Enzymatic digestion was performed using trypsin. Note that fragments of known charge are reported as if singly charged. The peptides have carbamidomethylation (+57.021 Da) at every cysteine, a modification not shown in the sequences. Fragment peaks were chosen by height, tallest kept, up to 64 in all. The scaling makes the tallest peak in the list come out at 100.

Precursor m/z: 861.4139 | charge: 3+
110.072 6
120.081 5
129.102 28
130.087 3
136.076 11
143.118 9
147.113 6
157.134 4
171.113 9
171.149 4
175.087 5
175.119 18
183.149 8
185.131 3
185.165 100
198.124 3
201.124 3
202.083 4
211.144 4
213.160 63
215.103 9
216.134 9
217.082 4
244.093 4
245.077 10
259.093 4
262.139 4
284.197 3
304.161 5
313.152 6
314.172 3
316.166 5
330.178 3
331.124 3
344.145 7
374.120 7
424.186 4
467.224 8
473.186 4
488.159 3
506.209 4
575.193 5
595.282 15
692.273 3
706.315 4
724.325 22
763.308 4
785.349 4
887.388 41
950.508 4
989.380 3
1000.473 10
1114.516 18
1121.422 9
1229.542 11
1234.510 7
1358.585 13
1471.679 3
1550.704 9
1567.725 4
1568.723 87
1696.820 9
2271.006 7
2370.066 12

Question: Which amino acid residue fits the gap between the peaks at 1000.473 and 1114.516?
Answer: It works out to 114.043, which fits asparagine (N) (residue mass 114.043).

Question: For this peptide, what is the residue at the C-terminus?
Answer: Arginine (R).

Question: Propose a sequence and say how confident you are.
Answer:
* LVVDEENSKPIEDNLYEQYER - high, 99%

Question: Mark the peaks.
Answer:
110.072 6 ?
120.081 5 ?
129.102 28 ?
130.087 3 ?
136.076 11 Imm-Y
143.118 9 ?
147.113 6 ?
157.134 4 ?
171.113 9 ?
171.149 4 ?
175.087 5 ?
175.119 18 y1
183.149 8 int PI-CO
185.131 3 ?
185.165 100 a2
198.124 3 int SK-H2O
201.124 3 ?
202.083 4 int NS
211.144 4 int PI
213.160 63 b2
215.103 9 int VD
216.134 9 int SK
217.082 4 int DE-CO
244.093 4 int EN
245.077 10 int DE
259.093 4 int EE
262.139 4 ?
284.197 3 ?
304.161 5 y2
313.152 6 ?
314.172 3 int VVD
316.166 5 ?
330.178 3 int NSK
331.124 3 int ENS
344.145 7 int VDE
374.120 7 int DEE
424.186 4 ?
467.224 8 y3
473.186 4 int VDEE
488.159 3 int DEEN
506.209 4 ?
575.193 5 ?
595.282 15 y4
692.273 3 ?
706.315 4 y5-H2O
724.325 22 y5
763.308 4 ?
785.349 4 ?
887.388 41 y6
950.508 4 ?
989.380 3 ?
1000.473 10 y7
1114.516 18 y8
1121.422 9 ?
1229.542 11 y9
1234.510 7 ?
1358.585 13 y10
1471.679 3 y11
1550.704 9 y12-H2O
1567.725 4 ?
1568.723 87 y12
1696.820 9 y13
2271.006 7 y18
2370.066 12 y19

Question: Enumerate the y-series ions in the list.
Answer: y1, y2, y3, y4, y5, y6, y7, y8, y9, y10, y11, y12, y13, y18 and y19.

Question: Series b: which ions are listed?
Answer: b2.

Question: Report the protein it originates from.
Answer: Ankyrin-3 isoform X1 (LOC118280717, A0A9R0DXM4, Spodoptera frugiperda), residues 1589 to 1609 (not unique: other genes encoding it, 1).

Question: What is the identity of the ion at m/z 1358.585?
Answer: m/z 1358.585 = y10; the last 10 residues (EDNLYEQYER), charge 1+.